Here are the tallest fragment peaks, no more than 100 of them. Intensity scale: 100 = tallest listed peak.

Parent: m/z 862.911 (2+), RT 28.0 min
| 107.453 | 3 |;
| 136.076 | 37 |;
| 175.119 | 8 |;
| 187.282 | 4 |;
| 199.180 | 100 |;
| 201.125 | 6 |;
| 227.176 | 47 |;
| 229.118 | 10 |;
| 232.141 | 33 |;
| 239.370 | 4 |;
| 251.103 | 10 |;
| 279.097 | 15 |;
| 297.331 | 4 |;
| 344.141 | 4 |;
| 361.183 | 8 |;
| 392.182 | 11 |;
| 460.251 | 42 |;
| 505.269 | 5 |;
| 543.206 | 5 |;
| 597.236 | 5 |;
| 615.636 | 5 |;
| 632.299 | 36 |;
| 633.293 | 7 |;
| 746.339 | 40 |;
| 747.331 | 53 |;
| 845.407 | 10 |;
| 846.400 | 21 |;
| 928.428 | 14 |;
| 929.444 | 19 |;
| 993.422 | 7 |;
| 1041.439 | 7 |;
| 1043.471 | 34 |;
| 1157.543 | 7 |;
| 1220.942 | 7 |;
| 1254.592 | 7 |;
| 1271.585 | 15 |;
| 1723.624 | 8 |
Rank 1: LIYDLDM(+15.99)VNGDVEGR [99%]
Mods: oxidation on M7
Chemical formula: C73H117N19O27S
Monoisotopic mass: 1723.8087 Da
Explained intensity: 71%
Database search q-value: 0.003
Protein: Choice-of-anchor A domain-containing protein (ACA1_164810, L8GRM4)
Residues: 300-314
Neutral mass: 1723.807 Da
Residues whose order the peaks leave open: Y3-D4, L5-M7, G10-D11
Annotation:
y1	175.119
y2	232.141
y3	361.183
y4	460.251
y6	632.299
y7	746.339
y8	845.407
b2	227.176
b4	505.269
y10-CH4SO	1043.471
y12-CH4SO	1271.585
a2	199.180
internal DL-CO	201.125
internal DL	229.118
internal YD-CO	251.103
internal YD	279.097
internal IYD	392.182
Imm-Y	136.076

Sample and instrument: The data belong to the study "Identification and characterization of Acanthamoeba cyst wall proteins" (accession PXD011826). The specimen is from Acanthamoeba castellanii str. Neff. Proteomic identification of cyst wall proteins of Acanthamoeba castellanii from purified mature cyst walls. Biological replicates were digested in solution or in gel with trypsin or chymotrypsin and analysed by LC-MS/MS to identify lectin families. Recorded for this sample: strain: Neff; material: purified mature cyst walls. Peptides were produced with trypsin as the protease.